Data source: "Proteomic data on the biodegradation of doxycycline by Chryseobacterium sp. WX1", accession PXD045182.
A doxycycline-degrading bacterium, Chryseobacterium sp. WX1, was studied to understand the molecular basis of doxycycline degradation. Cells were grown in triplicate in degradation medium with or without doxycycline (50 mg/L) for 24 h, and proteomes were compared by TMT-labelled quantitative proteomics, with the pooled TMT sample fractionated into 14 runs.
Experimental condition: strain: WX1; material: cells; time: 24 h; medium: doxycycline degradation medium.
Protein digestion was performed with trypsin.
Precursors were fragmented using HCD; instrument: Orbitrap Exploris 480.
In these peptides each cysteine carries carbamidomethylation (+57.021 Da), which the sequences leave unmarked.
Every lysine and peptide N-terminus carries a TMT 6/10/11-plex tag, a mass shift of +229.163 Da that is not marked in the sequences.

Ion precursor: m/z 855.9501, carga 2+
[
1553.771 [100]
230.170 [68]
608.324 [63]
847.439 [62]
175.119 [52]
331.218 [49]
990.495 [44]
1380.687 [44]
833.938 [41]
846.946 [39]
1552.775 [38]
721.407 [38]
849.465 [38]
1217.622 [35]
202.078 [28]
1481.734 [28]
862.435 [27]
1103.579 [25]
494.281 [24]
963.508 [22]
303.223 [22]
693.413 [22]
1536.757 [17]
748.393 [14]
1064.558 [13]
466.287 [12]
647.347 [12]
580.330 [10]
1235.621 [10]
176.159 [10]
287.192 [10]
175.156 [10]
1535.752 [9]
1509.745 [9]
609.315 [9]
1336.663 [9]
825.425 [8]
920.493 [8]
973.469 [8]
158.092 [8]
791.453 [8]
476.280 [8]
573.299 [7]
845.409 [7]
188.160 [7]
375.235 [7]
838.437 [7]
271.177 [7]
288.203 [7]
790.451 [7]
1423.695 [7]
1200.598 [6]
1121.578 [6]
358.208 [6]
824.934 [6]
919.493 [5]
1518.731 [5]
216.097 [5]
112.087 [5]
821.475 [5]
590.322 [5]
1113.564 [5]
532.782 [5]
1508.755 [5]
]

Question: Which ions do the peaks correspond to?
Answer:
y(1)+ +R: 175.119
y(2)+ +L: 288.203
y(3)+ +S: 375.235
y(4)+ +T: 476.280
y(5)+ +N: 590.322
y(6)+ +G: 647.347
y(7)+ +T: 748.393
y(8)+ +N: 862.435
y(9)+ +Q: 990.495
y(10)+ +I: 1103.579
y(11)+ +N: 1217.622
y(11)++: 609.315
y(12)+ +Y: 1380.687
b(1)+ +T: 331.218
b(2)+ +Y: 494.281
b(3)+ +N: 608.324
b(4)+ +I: 721.407
b(5)+ +Q: 849.465
b(6)+ +N: 963.508
b(7)+ +T: 1064.558
b(8)+ +G: 1121.578
b(9)+ +N: 1235.621
b(10)+ +T: 1336.663
b(11)+ +S: 1423.695
y(1)-NH3+: 158.092
y(2)-NH3+: 271.177
y(3)-NH3+: 358.208
y(5)-NH3+: 573.299
y(8)-NH3+: 845.409
y(9)-NH3+: 973.469
y(11)-NH3+: 1200.598
a(1)+: 303.223
a(2)+: 466.287
a(3)+: 580.330
a(4)+: 693.413
a(5)+: 821.475
precursor-H2O++: 846.946
precursor-NH3++: 847.439
internal-NT: 216.097
imm(R-NH3): 112.087
intact tag: 230.170

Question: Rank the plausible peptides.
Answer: TYNIQNTGNTSLR
Conf.: high, 99%